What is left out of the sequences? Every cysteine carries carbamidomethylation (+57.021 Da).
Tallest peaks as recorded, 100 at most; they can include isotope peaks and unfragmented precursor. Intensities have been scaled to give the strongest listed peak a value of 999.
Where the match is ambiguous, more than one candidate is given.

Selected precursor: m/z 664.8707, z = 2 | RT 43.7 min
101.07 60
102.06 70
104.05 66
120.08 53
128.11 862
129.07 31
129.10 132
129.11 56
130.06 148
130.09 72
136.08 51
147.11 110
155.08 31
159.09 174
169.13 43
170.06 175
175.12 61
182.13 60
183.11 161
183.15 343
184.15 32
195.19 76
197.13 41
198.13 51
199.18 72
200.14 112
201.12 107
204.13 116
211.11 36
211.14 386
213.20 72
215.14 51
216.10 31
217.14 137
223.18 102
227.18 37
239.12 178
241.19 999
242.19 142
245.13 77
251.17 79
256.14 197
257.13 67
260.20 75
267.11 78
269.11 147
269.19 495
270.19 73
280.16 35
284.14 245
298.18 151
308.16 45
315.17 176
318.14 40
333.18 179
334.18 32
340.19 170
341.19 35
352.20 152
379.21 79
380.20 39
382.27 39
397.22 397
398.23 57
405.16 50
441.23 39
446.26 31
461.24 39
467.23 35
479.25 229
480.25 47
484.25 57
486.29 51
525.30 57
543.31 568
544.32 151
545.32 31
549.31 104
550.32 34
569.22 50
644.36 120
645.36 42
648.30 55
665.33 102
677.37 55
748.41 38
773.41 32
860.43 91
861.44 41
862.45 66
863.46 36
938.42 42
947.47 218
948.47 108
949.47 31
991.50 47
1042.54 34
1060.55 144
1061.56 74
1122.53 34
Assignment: [+42.0106]-LLLSSETPIEGK (very high, 99%)
Mass error: +2.5 ppm
Backbone bonds with an ion: 10 of 11
Protein's organism: Homo sapiens
Precursor neutral mass: 1327.727 Da
Peak identities:
102.06  immonium E
128.11  a1
129.10  y1-H2O
129.11  a1 iso1
130.09  y1-NH3
147.11  y1
183.11  internal-LS-H2O
183.15  internal-PI-CO
184.15  internal-PI-CO iso1
199.18  internal-LL-CO
201.12  internal-LS
204.13  y2
211.14  internal-PI
227.18  internal-LL
241.19  a2
242.19  a2 iso1
251.17  b2-H2O
269.19  b2
270.19  b2 iso1
315.17  y3-H2O
333.18  y3
334.18  y3 iso1
340.19  internal-PIE
341.19  internal-PIE iso1
382.27  b3
405.16  internal-SSET
441.23  internal-ETPI
446.26  y4
525.30  y5-H2O
543.31  y5
544.32  y5 iso1
545.32  y5 iso2
644.36  y6
645.36  y6 iso1
773.41  y7
860.43  y8
861.44  y8 iso1
947.47  y9
948.47  y9 iso1
949.47  y9 iso2
1042.54  y10-H2O
1060.55  y10
1061.56  y10 iso1

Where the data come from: Sample: Homo sapiens. Conditions of this sample: material: ejaculated spermatozoa. Proteins were subjected to digestion with trypsin. For these spectra the fragmentation method was HCD.